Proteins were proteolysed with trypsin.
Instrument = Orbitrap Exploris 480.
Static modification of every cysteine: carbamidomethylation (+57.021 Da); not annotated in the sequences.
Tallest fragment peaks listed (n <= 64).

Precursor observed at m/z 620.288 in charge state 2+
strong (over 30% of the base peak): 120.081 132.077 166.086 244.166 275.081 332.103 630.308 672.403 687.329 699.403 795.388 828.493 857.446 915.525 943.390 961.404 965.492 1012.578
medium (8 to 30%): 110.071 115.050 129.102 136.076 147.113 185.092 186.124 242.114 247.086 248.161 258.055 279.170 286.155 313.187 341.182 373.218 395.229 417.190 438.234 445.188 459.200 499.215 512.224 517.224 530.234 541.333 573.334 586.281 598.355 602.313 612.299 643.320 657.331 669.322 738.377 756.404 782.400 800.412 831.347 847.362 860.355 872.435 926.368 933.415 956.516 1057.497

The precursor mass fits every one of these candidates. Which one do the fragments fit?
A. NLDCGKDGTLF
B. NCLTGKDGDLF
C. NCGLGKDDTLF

Candidate C: NCGLGKDDTLF.

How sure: 99%
Peak assignments: y1 166.086, y2 279.170, y7 795.388, y9 965.492, b2 275.081, b3 332.103, b4 445.188, b6 630.308, b8 860.355, b9 961.404, b2-NH3 258.055, b6-H2O 612.299, b9-H2O 943.390, a2 247.086, a4 417.190, a9 933.415, imm F 120.081